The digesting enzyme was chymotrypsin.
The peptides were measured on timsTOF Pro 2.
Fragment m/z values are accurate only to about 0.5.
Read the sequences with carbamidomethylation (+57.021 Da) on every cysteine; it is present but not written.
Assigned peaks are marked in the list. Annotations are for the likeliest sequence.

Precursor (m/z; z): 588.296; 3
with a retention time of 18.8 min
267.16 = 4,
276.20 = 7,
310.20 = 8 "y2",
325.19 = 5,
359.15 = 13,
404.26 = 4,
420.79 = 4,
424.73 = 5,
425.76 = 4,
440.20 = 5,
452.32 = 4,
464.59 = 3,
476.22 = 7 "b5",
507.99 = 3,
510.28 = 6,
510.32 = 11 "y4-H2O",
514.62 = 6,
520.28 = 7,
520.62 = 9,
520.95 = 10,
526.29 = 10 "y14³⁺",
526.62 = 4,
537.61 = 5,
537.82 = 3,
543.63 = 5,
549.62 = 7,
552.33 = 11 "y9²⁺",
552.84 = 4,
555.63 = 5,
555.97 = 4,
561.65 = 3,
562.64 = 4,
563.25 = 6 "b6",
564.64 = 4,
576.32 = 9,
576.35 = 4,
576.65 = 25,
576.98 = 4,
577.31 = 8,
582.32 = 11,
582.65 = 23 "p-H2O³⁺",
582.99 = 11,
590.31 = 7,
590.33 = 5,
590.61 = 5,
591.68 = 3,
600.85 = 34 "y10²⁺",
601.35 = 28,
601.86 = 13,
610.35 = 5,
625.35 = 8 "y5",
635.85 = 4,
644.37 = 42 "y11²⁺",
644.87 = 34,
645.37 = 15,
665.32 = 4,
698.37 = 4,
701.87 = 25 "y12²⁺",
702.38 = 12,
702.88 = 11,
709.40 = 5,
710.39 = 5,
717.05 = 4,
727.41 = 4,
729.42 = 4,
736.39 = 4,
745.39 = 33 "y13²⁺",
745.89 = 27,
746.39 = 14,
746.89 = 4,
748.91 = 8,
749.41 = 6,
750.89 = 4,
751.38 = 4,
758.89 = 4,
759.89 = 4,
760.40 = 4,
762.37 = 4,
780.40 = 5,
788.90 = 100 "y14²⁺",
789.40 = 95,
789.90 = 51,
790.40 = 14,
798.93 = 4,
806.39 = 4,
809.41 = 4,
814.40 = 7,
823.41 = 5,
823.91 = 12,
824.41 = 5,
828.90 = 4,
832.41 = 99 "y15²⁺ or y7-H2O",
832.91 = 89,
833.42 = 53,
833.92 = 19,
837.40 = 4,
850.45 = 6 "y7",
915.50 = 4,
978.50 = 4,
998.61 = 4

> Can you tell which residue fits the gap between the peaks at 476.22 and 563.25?
A gap of 87.03 fits serine (S), residue mass 87.03.

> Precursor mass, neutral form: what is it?
It is 1761.866 Da, since (m/z − 1.00728) × 3 gives that value.

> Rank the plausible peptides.
VSSSDSPPRPQPAFKY, probability 99%